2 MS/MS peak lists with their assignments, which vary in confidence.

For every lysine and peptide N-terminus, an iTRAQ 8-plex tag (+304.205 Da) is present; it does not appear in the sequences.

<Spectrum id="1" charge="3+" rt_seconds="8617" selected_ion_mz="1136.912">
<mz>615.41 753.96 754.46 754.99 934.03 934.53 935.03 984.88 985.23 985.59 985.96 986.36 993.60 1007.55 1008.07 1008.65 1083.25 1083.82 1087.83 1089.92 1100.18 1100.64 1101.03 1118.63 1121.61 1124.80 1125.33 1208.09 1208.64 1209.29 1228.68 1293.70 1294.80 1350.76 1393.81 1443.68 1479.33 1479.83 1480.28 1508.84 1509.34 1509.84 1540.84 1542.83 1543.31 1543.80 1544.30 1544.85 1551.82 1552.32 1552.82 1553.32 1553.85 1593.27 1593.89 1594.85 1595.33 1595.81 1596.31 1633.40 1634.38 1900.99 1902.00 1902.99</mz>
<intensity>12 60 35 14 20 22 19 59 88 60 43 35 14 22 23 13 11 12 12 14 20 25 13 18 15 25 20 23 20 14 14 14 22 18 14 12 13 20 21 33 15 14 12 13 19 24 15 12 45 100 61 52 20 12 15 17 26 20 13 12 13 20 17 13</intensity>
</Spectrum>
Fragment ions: 753.96 is b11++ | 934.53 is b14++ | 993.60 is y6+ | 1008.07 is b15++ | 1100.64 is b17++ | 1121.61 is y8+ | 1208.09 is b20++ | 1208.64 is y9+ | 1293.70 is b22++ | 1294.80 is b9+ | 1350.76 is b23++ | 1393.81 is y11+ | 1443.68 is b24++ | 1479.33 is b25++ | 1480.28 is y24++ | 1508.84 is y25++ | 1540.84 is y12+
Possible sequences:
1. SGPFGQIFRPDN[+0.9840]FVFGQSGAGNNWAK as its M+1 isotope, high
Mods: deamidation on N12
Calculated mass: 3406.7308 Da

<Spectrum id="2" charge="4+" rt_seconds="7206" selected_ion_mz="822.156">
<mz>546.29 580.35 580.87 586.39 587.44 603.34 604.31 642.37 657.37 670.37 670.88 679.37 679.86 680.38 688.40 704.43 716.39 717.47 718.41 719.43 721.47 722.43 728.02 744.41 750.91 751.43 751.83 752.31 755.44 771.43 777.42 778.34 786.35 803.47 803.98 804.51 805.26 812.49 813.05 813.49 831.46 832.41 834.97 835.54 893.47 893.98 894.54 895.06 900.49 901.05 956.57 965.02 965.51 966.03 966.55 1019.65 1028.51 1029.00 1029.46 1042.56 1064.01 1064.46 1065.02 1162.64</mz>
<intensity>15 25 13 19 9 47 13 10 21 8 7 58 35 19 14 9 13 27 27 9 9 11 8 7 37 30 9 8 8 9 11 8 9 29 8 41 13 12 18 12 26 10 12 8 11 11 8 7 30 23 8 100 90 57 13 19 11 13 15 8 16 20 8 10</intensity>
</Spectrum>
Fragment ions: 546.29 is y6+ or b2+ | 603.34 is y7+ | 604.31 is y7+ isotope | 679.37 is y15++ | 688.40 is b4+ | 716.39 is y8+ | 750.91 is b12++ | 831.46 is y9+ | 832.41 is y9+ isotope | 834.97 is b14++ | 893.47 is y19++ | 900.49 is b15++ | 965.02 is b16++ | 1028.51 is y22++ | 1064.01 is y23++
Possible sequences:
1. LQAALDNEAGGRPAMEPGN[+0.9840]GSLDLGGDAAGR, moderate

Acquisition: This one is from Rattus norvegicus. Anti-Flag magnetic bead IP, acidic elution, trypsin digestion, iTRAQ 6-plex labelling, pooled, C18 desalting and high-pH reversed-phase fractionation; nano-LC C18 on Orbitrap Fusion with SPS-MS3 quantification. Protein digestion was performed with trypsin. The mass spectrometer used was Orbitrap Fusion, with CID as the fragmentation method. Expect fragment mass errors of up to 0.5 m/z.